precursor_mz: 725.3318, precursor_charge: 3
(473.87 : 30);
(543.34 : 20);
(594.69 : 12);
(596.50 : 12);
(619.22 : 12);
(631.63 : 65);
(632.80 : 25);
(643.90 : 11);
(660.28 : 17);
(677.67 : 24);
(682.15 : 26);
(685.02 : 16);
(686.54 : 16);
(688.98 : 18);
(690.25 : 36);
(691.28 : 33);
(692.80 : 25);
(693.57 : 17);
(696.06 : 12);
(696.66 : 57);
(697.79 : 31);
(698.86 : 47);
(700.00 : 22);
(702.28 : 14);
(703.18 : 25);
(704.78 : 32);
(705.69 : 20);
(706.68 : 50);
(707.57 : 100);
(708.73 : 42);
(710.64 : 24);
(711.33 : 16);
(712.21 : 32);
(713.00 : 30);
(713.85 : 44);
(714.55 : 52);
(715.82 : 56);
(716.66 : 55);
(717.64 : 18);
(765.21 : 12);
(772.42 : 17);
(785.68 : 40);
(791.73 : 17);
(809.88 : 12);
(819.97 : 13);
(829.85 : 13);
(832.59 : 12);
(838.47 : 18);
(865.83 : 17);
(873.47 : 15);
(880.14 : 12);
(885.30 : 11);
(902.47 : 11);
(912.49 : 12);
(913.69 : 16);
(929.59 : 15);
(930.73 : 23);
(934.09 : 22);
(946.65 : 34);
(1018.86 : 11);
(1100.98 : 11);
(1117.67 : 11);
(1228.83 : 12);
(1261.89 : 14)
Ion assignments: 946.65 y8; 473.87 y8^2+; 1261.89 y11; 631.63 y11^2+; 714.55 b7; 785.68 b8; 913.69 b9; 1228.83 b12; 832.59 y7-NH3; 929.59 y8-NH3; 686.54 a7 or y12-H2O^2+
ID: ALETEAVAQADEPM[+15.9949]EEPAEK - 90%
Modifications: oxidation on M14 | Chemical formula: C90H144N22O38S | Monoisotopic mass: 2172.9733 Da | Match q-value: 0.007 | Residues whose order the peaks leave open: A1-V7, A10-E12, P13-K20

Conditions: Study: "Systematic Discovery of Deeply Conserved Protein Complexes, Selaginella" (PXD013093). This sample is of Selaginella moellendorffii origin. Sample conditions: run type: fraction series; material: green tissue; extract: native protein extract, size exclusion chromatography; fraction: SEC fraction 03. The proteins had been digested by trypsin. The experiment used Orbitrap Fusion Lumos as its mass spectrometer. Fragment m/z values are accurate only to about 0.5.